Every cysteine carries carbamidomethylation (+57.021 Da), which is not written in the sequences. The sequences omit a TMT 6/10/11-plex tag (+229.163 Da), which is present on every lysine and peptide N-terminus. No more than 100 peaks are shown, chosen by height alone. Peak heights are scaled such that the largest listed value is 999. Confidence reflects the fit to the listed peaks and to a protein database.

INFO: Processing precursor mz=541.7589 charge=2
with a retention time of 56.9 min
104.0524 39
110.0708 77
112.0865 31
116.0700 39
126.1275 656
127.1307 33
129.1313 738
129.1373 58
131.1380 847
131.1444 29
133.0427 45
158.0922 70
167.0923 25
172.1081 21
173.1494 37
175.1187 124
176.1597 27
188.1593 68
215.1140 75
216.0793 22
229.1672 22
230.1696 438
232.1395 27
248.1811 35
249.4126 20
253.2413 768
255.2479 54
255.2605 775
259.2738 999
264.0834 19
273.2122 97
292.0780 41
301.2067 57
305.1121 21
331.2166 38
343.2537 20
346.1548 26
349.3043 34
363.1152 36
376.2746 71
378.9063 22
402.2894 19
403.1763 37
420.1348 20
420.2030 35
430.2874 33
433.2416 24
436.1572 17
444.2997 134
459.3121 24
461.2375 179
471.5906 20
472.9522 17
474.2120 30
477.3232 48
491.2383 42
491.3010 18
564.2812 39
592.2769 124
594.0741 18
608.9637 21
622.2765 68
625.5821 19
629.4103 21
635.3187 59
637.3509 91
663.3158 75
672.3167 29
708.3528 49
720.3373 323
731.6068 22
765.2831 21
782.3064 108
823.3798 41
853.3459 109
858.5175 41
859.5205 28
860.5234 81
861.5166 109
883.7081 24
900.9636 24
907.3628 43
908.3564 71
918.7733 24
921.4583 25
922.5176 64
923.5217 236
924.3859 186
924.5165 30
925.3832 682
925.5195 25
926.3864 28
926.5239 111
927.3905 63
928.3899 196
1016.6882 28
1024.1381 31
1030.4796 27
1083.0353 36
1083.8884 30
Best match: ACMAGMGR 99%
Modified residues: only the fixed ones | Elemental formula: C39[13C]4H76N13[15N]O12S3 | Precursor mass error: -0.1 ppm | Share of listed intensity explained: 42% | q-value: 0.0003 | Protein match: Melanoma-associated antigen p97 (MGAL_10B061956, A0A8B6ENF7) | Order not fixed by the main ion series: none
Assignments: {"131.14": "reporter ion", "129.13": "reporter ion", "126.13": "reporter ion", "230.17": "tag ion", "720.34": "b5", "461.24": "b2", "175.12": "y1", "592.28": "b3", "782.31": "y7", "273.21": "a1", "215.11": "y2-17", "663.32": "b4", "158.09": "y1-17", "622.28": "y6", "635.32": "a4", "129.14": "reporter ion", "301.21": "b1", "133.04": "Imm-C(cam)", "491.24": "y5", "104.05": "Imm-M", "564.28": "a3", "403.18": "y4-17", "420.20": "y4", "127.13": "reporter ion", "112.09": "Imm-R-17", "474.21": "y5-17", "131.14": "reporter ion", "232.14": "y2", "346.15": "y3-17", "433.24": "a2", "765.28": "y7-17"}

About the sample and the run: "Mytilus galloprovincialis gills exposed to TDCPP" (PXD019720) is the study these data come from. Organism: Mytilus galloprovincialis. Conditions of this sample: run type: fraction series; material: gills; mixed conditions: control, solvent control (acetone) and TDCPP 10 µg/L at 7 and 28 days; extract: high pH reversed-phase peptide fraction; fraction: fraction 6. Proteolytic enzyme: trypsin. The instrument was LTQ Orbitrap Elite.